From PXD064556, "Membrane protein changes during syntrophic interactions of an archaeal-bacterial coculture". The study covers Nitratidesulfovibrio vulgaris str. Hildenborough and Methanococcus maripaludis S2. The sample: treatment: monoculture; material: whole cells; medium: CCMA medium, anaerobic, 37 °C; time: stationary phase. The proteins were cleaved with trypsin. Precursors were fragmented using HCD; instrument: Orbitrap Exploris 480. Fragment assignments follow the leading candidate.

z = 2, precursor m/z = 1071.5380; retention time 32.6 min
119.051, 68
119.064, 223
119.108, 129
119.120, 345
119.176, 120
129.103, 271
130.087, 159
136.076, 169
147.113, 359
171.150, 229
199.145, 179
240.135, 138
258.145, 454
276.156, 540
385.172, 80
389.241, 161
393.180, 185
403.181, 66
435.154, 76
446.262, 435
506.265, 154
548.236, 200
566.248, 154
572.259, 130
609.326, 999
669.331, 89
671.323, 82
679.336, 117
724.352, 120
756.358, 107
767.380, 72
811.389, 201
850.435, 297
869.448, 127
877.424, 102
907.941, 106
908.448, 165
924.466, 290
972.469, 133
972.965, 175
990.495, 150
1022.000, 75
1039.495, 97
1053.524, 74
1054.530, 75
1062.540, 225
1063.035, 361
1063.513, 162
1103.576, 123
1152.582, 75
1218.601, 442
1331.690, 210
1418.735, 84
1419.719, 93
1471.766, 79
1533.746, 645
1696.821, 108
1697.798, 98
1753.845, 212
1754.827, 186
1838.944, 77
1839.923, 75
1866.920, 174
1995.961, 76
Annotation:
129.103 → y1-18
130.087 → y1-17
136.076 → immonium Y
147.113 → y1
171.150 → a2
199.145 → b2
258.145 → y2-18
276.156 → y2
389.241 → y3
446.262 → y4
572.259 → b5
609.326 → y5
671.323 → b6
724.352 → y6
767.380 → b13^2+
811.389 → y7
850.435 → y14^2+
877.424 → b15^2+
907.941 → y15^2+
908.448 → y15^2+ isotope
924.466 → y8
972.469 → y16^2+
972.965 → y16^2+ isotope
990.495 → b8
1022.000 → y17^2+
1039.495 → y9
1062.540 → parent-18^2+
1063.035 → parent-17^2+
1103.576 → b9
1152.582 → y10
1218.601 → b10
1331.690 → b11
1418.735 → b12
1533.746 → b13
1696.821 → b14
1753.845 → b15
1866.920 → b16
1995.961 → b17
Top candidate: VVEDEVYRLDLSDYGIEK (confidence 99%)
Mass error: +4.0 ppm
Matched intensity: 73%
Cleavages seen: 16 of 17
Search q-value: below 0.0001
Organism: Methanococcus maripaludis
Neutral mass: 2141.061 Da
Residues whose order the peaks leave open: Y7-R8